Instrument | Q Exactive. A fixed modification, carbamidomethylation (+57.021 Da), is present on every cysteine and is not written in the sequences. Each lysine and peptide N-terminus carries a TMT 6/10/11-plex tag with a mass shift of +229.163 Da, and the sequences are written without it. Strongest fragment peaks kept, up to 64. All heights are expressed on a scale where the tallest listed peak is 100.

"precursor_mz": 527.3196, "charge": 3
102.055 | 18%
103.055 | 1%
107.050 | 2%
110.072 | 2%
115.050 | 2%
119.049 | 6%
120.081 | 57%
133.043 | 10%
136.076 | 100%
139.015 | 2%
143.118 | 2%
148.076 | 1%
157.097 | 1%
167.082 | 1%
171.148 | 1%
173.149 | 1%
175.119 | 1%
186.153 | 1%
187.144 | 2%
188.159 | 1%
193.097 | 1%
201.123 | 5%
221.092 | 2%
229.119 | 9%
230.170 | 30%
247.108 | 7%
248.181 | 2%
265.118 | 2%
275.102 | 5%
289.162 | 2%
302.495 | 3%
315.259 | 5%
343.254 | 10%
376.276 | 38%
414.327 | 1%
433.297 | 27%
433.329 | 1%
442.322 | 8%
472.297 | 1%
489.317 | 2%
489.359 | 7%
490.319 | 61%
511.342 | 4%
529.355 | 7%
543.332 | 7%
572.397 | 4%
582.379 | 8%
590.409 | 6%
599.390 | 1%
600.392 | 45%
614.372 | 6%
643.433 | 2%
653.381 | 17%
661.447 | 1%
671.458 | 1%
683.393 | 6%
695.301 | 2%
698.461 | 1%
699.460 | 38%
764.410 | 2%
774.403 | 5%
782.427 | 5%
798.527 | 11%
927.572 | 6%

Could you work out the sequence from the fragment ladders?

The precursor ion at m/z 527.3196 carries charge 3+, so its neutral mass is 1578.937 Da.

y-ion series, C-terminus onward, starting at 19.018 (water plus a proton):
y1 376.276: +357.258 = K(+229.16)
y2 433.297: +57.021 = G
y3 490.319: +57.022 = G
y4 653.381: +163.062 = Y
y5 782.427: +129.046 = E
Delta (MH+ - last y): 797.52 = a gap of unknown composition

With a proton (1.007) as the starting point, the b ladder from the N-terminus reads:
b1 343.254: +342.247 = L/I with the terminal +229.16
b2 442.322: +99.068 = V
b3 529.355: +87.033 = S
b4 600.392: +71.037 = A
b5 699.460: +99.068 = V
b6 798.527: +99.067 = V
b7 927.572: +129.045 = E

The sequence assigned to this spectrum is LVSAVVEYGGK, and its computed mass is 1578.939 Da. The ladders do not distinguish L from I.

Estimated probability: 0.99
Peak assignments:
136.076 immonium Y
490.319 y3
600.392 b4
699.460 b5
376.276 y1
230.170 whole tag
433.297 y2
102.055 immonium E
653.381 y4
798.527 b6
343.254 b1
229.119 VE internal
442.322 b2
582.379 b4-H2O
529.355 b3
927.572 b7
201.123 VE-CO internal
315.259 a1
782.427 y5
511.342 b3-H2O
572.397 a4
221.092 YG internal
764.410 y5-H2O
115.050 GG internal
671.458 a5
193.097 YG-CO internal
414.327 a2